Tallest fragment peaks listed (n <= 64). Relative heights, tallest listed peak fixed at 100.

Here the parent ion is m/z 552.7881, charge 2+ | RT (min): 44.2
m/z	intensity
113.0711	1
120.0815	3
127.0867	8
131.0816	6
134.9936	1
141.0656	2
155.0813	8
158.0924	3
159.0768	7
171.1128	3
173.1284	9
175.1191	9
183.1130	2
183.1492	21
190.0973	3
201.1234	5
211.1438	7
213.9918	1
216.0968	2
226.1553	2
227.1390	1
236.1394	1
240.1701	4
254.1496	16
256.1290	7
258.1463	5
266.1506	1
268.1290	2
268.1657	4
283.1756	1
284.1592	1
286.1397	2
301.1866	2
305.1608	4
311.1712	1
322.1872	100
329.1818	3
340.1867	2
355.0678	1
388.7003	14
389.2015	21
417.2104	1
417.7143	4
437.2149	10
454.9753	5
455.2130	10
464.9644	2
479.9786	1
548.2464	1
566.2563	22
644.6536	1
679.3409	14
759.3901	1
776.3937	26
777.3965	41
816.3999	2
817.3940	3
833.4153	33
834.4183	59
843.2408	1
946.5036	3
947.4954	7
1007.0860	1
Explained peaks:
y1 +R: 175.1191
y2 +F: 322.1872
y3 +D: 437.2149
y4 +E: 566.2563
y5 +I: 679.3409
y6 +P: 776.3937
y6^2: 388.7003
y7 +G: 833.4153
y7^2: 417.2104
y8 +L: 946.5036
b2 +AS: 159.0768
b4 +LG: 329.1818
y1-17: 158.0924
y2-17: 305.1608
y4-18: 548.2464
b2-18: 141.0656
b3-18: 254.1496
b4-18: 311.1712
a2: 131.0816
a4: 301.1866
int. GP-28: 127.0867
int. GP: 155.0813
int. LG: 171.1128
int. SL-28: 173.1284
int. SL-18: 183.1130
int. PI-28: 183.1492
int. SL: 201.1234
int. PI: 211.1438
int. SLG: 258.1463
int. LGP: 268.1657
int. PIE: 340.1867
int. PIED: 455.2130
imm F: 120.0815
Leading candidate: ASLGPIEDFR
Chance of being right: 0.99
PTMs: none
Calculated mass: 1103.5611 Da
Error: +0.5 ppm
Matched intensity: 66%
From protein: Pecanex-like protein 4 (PCNX4, Q63HM2)
Protein's organism: Homo sapiens
Neutral mass: 1103.562 Da

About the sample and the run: Taxonomy: Homo sapiens. Digestion enzyme: trypsin. The data were collected using HCD fragmentation.